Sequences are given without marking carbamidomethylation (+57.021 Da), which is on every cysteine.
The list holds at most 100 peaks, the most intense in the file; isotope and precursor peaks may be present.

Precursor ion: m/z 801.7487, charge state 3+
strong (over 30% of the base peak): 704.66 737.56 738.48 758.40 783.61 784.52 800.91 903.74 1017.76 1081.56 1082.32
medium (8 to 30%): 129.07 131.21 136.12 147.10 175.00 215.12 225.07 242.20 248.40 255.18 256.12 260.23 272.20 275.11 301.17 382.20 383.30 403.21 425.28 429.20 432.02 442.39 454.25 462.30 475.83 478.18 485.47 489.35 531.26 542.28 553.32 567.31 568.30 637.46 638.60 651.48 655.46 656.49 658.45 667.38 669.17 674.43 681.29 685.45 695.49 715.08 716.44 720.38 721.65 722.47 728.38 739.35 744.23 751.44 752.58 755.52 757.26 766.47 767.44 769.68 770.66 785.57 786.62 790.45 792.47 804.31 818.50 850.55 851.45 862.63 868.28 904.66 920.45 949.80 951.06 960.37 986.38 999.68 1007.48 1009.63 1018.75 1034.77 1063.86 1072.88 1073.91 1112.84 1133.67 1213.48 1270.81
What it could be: {"LQQDLAVIDHHVNSTQAADVTK": "99%"}
Modified residues: none; Theoretical neutral mass: 2402.2190 Da; Share of listed intensity explained: 18%; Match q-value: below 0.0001; From protein: Uncharacterized protein (TGME49_252630, A0A125YXK6); Observed mass: 2402.224 Da
Peak annotations: 147.10 = y1 | 462.30 = y4 | 920.45 = y9 | 704.66 = y13^2 | 818.50 = y15^2 | 868.28 = y16^2 | 903.74 = y17^2 | 1017.76 = y19^2 | 1081.56 = y20^2 | 242.20 = b2 | 685.45 = b12^2 | 129.07 = y1-H2O | 225.07 = b2-NH3 | 751.44 = b7-NH3 | 567.31 = y11^2 or b10^2 | 1133.67 = y11 or b10 | 1270.81 = y12 or b11

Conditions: Species sampled: Toxoplasma gondii. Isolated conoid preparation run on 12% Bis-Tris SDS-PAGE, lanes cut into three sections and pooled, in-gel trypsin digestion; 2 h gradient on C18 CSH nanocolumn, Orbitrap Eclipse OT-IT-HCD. Protease for the digest: trypsin. Acquired on Orbitrap Eclipse. Fragments were measured at unit resolution, so match them within 0.5 m/z.